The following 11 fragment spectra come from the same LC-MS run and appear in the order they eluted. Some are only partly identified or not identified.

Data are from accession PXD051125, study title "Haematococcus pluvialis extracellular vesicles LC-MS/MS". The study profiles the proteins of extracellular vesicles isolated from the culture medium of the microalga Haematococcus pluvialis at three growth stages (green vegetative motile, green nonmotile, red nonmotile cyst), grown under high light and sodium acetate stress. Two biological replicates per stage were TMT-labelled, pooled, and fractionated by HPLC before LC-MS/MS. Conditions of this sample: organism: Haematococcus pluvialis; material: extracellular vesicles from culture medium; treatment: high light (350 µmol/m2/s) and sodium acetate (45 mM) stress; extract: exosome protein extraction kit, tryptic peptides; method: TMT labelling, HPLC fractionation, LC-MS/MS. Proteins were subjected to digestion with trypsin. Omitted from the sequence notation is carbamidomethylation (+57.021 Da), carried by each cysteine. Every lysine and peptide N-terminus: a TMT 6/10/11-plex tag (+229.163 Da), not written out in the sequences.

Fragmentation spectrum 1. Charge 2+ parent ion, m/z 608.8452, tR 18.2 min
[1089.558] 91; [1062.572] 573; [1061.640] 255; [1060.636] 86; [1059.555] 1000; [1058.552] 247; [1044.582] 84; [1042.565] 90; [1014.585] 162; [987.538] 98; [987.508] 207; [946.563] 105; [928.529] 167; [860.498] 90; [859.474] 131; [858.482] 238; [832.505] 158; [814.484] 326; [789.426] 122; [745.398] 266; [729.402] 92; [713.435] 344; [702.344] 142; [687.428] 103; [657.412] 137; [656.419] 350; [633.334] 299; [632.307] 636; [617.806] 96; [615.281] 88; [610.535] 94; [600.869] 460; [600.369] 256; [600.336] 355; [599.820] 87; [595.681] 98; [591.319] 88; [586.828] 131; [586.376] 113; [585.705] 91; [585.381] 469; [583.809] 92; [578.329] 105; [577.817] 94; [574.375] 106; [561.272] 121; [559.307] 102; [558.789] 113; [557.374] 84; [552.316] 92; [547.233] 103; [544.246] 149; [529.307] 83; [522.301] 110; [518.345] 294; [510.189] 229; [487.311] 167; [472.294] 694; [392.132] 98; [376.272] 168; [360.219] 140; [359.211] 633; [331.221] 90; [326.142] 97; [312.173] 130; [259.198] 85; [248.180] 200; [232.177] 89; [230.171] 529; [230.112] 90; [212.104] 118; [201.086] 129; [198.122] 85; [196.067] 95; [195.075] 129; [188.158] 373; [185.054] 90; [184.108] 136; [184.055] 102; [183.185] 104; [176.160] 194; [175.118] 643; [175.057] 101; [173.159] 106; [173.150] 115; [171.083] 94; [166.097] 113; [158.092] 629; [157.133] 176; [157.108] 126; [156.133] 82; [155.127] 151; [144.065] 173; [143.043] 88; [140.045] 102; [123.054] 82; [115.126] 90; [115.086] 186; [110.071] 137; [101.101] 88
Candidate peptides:
1. EIIAGTNNR - fairly high
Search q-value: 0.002
Annotation: 157.108 is y1-H2O | 158.092 is y1-NH3 | 175.118 is y1 | 212.104 is int. AGT-H2O | 230.112 is int. AGT | 230.171 is cleaved tag | 331.221 is a1 | 359.211 is b1 | 472.294 is b2 | 544.246 is y5-NH3 | 561.272 is y5 | 585.381 is b3 | 600.336 is prec-NH3 2+ | 615.281 is y6-NH3 | 632.307 is y6 | 656.419 is b4 | 713.435 is b5 | 745.398 is y7 | 814.484 is b6 | 858.482 is y8 | 928.529 is b7 | 1042.565 is b8

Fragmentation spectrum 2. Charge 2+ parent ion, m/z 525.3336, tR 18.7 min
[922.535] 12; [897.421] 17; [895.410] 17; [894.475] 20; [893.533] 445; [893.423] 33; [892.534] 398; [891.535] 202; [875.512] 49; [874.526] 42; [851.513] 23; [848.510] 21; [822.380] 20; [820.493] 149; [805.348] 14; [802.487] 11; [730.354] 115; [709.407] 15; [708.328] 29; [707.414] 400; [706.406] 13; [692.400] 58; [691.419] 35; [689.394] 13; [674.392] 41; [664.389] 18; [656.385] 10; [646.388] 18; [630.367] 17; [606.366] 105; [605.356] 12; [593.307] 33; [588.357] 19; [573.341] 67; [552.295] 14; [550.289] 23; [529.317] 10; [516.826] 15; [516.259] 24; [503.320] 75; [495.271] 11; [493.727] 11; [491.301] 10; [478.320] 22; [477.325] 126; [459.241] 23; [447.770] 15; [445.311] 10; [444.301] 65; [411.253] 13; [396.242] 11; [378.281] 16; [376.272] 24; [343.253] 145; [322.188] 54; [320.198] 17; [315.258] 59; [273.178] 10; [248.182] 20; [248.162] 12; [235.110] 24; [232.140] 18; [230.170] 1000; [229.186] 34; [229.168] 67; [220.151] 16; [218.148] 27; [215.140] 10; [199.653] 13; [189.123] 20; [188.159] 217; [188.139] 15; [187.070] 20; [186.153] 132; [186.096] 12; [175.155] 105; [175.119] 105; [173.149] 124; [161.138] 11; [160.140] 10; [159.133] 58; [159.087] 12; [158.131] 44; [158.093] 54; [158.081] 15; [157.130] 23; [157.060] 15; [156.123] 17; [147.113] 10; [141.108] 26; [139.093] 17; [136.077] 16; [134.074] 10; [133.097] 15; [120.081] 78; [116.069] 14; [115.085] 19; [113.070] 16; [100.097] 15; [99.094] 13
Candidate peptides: no confident match

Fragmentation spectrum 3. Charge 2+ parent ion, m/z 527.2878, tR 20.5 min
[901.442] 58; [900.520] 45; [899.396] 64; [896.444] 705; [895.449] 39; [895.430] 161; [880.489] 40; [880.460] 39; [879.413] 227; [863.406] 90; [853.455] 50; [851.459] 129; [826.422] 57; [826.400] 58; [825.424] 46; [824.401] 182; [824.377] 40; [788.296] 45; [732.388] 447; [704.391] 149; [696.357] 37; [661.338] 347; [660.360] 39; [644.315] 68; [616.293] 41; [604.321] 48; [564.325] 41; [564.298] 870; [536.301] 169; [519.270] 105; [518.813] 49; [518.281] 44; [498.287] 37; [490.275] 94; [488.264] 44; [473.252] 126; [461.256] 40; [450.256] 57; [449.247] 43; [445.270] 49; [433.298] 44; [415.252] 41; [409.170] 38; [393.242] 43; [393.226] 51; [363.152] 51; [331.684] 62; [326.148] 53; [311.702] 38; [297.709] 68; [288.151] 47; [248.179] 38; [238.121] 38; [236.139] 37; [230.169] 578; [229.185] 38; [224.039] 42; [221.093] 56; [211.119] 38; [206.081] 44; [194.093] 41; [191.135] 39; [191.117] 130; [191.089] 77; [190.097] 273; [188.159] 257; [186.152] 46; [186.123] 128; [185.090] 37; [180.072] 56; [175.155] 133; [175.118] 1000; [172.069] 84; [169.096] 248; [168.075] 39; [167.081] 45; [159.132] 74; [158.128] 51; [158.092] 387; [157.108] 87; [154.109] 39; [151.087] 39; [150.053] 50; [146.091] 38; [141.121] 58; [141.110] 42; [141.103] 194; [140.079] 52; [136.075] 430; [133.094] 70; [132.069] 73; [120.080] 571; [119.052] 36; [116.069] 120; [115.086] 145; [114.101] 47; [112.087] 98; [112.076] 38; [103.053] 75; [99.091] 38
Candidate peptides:
1. YGNPAFR - medium
Annotation: 112.087 is imm(R-NH3) | 120.080 is imm(F) | 136.075 is imm(Y) | 157.108 is y1-H2O | 158.092 is y1-NH3 | 175.118 is y1 | 230.169 is cleaved tag | 393.226 is b1 | 450.256 is b2 | 473.252 is y4-NH3 | 490.275 is y4 | 518.281 is prec-H2O 2+ | 536.301 is a3 | 564.298 is b3 | 604.321 is y5 | 644.315 is b4-NH3 | 661.338 is b4 | 704.391 is a5 | 732.388 is b5

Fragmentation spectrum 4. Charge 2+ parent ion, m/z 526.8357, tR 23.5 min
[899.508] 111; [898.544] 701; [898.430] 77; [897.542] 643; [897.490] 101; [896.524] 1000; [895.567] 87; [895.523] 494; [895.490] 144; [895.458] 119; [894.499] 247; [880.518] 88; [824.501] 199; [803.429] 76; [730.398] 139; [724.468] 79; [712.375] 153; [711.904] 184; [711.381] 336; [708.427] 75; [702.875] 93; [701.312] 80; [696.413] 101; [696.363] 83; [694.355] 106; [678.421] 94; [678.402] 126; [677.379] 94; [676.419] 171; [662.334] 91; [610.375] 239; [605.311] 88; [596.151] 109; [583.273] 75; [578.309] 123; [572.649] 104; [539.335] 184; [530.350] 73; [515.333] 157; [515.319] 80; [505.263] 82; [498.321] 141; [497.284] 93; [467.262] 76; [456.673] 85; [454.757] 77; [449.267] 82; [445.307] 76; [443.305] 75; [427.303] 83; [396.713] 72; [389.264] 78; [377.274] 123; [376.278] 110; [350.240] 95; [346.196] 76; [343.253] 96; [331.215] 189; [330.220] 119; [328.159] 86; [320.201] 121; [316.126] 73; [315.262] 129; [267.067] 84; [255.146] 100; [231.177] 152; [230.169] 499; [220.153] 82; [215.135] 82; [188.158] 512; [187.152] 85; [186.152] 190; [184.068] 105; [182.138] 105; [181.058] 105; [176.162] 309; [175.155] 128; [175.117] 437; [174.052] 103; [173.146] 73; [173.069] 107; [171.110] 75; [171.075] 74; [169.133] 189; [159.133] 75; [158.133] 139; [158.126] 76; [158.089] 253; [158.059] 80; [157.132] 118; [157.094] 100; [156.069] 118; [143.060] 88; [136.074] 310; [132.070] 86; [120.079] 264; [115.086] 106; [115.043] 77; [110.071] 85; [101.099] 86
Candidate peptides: unassigned

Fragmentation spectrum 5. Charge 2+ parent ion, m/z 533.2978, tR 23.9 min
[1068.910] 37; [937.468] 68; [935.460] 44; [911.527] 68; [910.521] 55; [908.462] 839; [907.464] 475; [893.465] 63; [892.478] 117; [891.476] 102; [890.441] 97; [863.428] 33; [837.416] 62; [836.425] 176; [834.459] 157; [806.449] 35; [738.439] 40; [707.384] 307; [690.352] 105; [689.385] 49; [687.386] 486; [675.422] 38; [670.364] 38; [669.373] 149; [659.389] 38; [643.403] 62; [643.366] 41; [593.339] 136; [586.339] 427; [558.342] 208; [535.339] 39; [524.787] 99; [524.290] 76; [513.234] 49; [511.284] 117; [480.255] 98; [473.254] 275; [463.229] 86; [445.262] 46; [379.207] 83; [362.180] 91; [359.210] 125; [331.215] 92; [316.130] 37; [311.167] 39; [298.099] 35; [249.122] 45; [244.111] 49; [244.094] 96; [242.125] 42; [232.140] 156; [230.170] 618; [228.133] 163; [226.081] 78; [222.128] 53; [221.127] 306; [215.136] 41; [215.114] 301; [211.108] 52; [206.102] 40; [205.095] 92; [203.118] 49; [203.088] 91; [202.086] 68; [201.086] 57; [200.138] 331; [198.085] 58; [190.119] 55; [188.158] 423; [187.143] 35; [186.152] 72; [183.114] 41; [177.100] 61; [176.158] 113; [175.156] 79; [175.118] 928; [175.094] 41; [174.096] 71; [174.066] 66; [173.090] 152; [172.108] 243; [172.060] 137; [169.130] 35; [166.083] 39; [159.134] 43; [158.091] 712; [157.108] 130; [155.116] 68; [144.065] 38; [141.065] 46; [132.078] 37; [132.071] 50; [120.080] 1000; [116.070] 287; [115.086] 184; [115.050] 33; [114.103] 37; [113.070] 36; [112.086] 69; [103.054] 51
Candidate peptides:
1. ENITFGR - fairly high
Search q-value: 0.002
Annotation: 112.086 is imm(R-NH3) | 120.080 is imm(F) | 157.108 is y1-H2O | 158.091 is y1-NH3 | 175.118 is y1 | 177.100 is int. FG-CO | 200.138 is int. NI-CO | 205.095 is int. FG | 215.114 is y2-NH3 | 221.127 is int. TF-CO | 228.133 is int. NI | 230.170 is cleaved tag | 232.140 is y2 | 249.122 is int. TF | 331.215 is a1 | 359.210 is b1 | 362.180 is y3-NH3 | 379.207 is y3 | 445.262 is a2 | 463.229 is y4-NH3 | 473.254 is b2 | 480.255 is y4 | 524.290 is prec-H2O 2+ | 524.787 is prec-NH3 2+ | 558.342 is a3 | 586.339 is b3 | 593.339 is y5 | 659.389 is a4 | 669.373 is b4-H2O | 670.364 is b4-NH3 | 687.386 is b4 | 690.352 is y6-NH3 | 707.384 is y6 | 834.459 is b5 | 891.476 is b6

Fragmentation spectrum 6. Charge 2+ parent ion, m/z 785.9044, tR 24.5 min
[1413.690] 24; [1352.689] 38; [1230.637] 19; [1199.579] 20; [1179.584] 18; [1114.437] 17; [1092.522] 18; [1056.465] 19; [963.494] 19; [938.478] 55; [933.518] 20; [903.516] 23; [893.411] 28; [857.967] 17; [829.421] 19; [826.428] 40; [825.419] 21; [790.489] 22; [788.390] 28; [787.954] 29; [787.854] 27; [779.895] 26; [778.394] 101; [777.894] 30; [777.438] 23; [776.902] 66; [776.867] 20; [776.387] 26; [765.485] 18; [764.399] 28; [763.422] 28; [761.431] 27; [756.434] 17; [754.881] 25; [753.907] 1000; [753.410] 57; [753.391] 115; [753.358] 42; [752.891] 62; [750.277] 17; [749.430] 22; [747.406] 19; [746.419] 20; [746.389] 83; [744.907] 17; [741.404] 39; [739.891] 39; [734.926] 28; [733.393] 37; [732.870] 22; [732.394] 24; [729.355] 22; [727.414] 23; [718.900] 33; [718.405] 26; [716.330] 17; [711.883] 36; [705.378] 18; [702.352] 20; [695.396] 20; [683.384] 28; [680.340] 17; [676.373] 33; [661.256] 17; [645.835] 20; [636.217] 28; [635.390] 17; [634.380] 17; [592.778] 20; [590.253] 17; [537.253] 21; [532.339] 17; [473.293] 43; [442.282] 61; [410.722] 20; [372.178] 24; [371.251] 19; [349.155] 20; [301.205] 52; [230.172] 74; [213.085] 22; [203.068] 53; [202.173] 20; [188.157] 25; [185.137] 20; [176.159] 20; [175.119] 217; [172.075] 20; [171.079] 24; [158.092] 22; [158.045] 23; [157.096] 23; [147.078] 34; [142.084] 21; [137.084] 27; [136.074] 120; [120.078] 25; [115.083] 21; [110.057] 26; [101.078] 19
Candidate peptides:
1. AATASDM(ox)YQVLR - low
Annotation: 136.074 is imm(Y) | 158.092 is y1-NH3 | 175.119 is y1 | 230.172 is cleaved tag | 301.205 is b1 | 473.293 is b3 | 746.389 is b6 | 753.907 is prec-CH4SO 2+ | 761.431 is y6-CH4SO | 776.902 is prec-H2O 2+ | 825.419 is y6 | 829.421 is b7-CH4SO | 893.411 is b7 | 963.494 is y8-CH4SO | 1199.579 is y10

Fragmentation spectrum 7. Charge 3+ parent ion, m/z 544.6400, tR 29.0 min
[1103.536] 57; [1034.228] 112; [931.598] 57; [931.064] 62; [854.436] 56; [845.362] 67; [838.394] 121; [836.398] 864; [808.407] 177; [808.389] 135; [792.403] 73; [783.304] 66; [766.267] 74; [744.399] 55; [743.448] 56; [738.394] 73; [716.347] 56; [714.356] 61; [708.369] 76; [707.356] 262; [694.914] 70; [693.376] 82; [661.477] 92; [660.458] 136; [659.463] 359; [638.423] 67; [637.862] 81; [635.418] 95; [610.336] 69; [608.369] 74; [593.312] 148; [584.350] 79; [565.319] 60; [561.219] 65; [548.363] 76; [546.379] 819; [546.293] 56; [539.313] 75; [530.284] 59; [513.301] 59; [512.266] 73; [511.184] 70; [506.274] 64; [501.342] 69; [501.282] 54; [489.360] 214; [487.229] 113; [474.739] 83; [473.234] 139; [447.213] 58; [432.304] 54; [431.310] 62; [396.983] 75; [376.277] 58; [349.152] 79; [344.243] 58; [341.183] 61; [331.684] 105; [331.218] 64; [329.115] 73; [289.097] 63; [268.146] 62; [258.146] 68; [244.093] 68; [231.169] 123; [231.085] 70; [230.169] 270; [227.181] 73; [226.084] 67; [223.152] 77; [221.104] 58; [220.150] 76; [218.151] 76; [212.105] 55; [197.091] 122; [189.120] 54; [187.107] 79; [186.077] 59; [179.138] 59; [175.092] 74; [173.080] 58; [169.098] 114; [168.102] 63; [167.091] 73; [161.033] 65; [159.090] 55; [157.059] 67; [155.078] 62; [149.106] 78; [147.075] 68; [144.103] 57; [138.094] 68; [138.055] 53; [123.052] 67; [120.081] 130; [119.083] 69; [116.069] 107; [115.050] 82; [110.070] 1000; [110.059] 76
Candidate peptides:
1. EFSNEHLGLK - fairly high
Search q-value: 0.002
Annotation: 110.070 is imm(H) | 120.081 is imm(F) | 230.169 is cleaved tag | 331.218 is a1 | 349.152 is int. FSN | 376.277 is y1 | 487.229 is b6 2+ | 489.360 is y2 | 506.274 is b2 | 546.379 is y3 | 565.319 is a3 | 593.312 is b3 | 659.463 is y4 | 707.356 is b4 | 808.407 is a5 | 836.398 is b5

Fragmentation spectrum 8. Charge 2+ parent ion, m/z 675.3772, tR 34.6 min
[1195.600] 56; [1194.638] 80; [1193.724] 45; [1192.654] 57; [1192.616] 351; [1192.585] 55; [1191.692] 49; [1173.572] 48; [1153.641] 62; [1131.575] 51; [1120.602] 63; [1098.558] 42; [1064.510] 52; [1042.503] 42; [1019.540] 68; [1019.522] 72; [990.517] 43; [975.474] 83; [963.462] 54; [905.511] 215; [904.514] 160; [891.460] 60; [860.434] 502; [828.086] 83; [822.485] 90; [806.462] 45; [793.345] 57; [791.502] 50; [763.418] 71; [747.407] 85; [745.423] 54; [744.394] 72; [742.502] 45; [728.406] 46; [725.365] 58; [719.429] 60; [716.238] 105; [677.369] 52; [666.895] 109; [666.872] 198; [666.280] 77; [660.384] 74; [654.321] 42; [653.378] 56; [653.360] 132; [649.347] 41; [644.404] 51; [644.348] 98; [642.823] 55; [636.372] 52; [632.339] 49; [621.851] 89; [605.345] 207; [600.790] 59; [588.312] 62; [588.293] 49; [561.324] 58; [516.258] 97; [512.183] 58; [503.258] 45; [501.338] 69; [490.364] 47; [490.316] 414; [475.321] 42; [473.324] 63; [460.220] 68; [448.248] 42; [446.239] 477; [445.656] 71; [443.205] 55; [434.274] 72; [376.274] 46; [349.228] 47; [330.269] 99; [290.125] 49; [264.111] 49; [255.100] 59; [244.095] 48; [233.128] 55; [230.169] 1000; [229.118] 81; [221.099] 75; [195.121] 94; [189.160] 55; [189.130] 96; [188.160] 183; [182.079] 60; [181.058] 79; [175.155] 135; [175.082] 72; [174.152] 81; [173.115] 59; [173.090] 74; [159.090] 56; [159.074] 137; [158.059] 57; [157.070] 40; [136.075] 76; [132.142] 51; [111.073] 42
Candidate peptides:
1. TDWLDNK - fairly high
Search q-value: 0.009
Annotation: 159.090 is imm(W) | 230.169 is cleaved tag | 376.274 is y1 | 446.239 is b2 | 490.316 is y2 | 588.312 is y3-NH3 | 605.345 is y3 | 666.872 is prec-NH3 2+ | 860.434 is b5 | 904.514 is y5 | 1019.540 is y6

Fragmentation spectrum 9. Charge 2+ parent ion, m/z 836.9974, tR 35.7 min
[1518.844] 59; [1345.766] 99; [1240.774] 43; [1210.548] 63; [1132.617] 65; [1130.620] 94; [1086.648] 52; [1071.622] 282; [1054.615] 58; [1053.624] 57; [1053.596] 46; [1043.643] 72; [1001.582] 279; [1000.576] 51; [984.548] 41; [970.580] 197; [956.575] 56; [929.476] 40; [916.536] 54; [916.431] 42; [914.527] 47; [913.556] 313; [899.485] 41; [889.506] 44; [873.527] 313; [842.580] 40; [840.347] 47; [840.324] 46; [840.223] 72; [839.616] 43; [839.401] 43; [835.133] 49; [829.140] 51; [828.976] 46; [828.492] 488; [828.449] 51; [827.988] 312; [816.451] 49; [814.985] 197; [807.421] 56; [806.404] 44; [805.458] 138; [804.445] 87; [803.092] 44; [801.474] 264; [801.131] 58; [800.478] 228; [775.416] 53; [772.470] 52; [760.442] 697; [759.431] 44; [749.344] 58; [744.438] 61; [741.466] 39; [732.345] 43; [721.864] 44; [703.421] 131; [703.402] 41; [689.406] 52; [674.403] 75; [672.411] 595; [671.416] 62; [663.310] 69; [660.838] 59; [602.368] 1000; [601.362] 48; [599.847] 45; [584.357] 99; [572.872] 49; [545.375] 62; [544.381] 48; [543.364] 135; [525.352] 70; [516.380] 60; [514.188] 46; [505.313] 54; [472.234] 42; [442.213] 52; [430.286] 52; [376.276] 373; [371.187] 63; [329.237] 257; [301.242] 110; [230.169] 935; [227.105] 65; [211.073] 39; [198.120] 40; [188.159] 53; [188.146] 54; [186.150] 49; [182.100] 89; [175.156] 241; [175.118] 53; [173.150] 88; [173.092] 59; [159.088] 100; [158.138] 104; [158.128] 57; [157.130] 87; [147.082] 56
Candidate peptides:
1. VTIEQLGTPEK - high
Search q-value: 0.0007
Annotation: 227.105 is int. PE | 230.169 is cleaved tag | 301.242 is a1 | 329.237 is b1 | 376.276 is y1 | 430.286 is b2 | 505.313 is y2 | 525.352 is b3-H2O | 543.364 is b3 | 584.357 is y3-H2O | 602.368 is y3 | 672.411 is b4 | 703.421 is y4 | 760.442 is y5 | 800.478 is b5 | 827.988 is prec-H2O 2+ | 828.492 is prec-NH3 2+ | 873.527 is y6 | 913.556 is b6 | 970.580 is b7 | 984.548 is y7-NH3 | 1001.582 is y7 | 1053.624 is b8-H2O | 1054.615 is b8-NH3 | 1071.622 is b8 | 1130.620 is y8

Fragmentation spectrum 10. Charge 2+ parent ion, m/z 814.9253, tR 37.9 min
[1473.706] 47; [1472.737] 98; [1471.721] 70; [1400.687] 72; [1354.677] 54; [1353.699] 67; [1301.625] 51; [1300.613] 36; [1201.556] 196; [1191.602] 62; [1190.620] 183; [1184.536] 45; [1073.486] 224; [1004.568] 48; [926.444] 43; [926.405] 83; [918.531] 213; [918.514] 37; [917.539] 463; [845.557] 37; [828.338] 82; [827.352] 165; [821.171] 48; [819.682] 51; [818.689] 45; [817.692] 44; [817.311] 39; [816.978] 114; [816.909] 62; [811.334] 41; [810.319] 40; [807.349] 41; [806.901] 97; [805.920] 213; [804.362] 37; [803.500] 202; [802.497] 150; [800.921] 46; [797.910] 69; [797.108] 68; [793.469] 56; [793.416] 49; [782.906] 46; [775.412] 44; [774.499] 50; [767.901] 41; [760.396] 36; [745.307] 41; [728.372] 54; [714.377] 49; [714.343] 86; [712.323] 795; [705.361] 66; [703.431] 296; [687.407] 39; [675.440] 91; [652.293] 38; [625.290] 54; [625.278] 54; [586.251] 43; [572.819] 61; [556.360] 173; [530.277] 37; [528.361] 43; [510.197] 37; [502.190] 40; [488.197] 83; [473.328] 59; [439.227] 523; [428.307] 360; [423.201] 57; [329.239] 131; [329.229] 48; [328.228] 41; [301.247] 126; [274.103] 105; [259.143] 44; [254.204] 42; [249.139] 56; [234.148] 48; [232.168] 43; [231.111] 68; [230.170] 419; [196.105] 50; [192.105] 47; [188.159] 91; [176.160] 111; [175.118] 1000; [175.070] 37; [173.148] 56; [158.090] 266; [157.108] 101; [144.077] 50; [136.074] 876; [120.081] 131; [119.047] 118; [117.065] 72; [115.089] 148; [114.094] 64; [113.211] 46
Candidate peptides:
1. VVQFVDSADYTR - high
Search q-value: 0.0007
Annotation: 120.081 is imm(F) | 136.074 is imm(Y) | 157.108 is y1-H2O | 158.090 is y1-NH3 | 175.118 is y1 | 230.170 is cleaved tag | 259.143 is y2-NH3 | 274.103 is int. DSA | 301.247 is a1 | 329.239 is b1 | 428.307 is b2 | 439.227 is y3 | 528.361 is a3 | 556.360 is b3 | 625.290 is y5 | 675.440 is a4 | 703.431 is b4 | 712.323 is y6 | 802.497 is b5 | 805.920 is prec-H2O 2+ | 810.319 is y7-NH3 | 827.352 is y7 | 917.539 is b6 | 926.405 is y8 | 1004.568 is b7 | 1073.486 is y9 | 1184.536 is y10-NH3 | 1190.620 is b9 | 1201.556 is y10 | 1300.613 is y11 | 1301.625 is y11 isotope | 1353.699 is b10

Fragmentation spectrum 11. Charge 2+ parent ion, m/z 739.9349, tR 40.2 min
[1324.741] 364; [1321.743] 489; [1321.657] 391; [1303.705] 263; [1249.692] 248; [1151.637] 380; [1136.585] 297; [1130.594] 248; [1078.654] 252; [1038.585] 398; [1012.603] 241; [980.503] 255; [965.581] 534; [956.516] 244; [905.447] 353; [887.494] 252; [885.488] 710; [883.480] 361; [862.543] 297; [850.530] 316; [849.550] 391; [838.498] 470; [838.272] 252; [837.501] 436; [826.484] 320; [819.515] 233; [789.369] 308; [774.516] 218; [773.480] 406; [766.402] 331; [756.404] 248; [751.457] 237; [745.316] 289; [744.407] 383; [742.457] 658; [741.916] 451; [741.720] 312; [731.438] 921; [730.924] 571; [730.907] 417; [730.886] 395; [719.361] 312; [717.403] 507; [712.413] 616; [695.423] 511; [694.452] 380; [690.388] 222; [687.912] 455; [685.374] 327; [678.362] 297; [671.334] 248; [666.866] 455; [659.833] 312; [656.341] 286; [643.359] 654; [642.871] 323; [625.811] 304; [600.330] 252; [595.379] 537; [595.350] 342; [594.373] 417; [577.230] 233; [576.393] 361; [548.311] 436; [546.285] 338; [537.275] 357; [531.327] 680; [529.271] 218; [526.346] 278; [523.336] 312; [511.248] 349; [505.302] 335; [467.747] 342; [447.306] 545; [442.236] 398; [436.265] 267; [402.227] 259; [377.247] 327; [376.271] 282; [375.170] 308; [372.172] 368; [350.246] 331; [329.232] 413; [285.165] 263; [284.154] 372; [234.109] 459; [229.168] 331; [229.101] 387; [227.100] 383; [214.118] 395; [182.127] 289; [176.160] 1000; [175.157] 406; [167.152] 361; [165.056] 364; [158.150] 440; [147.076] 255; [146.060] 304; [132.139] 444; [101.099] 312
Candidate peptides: unknown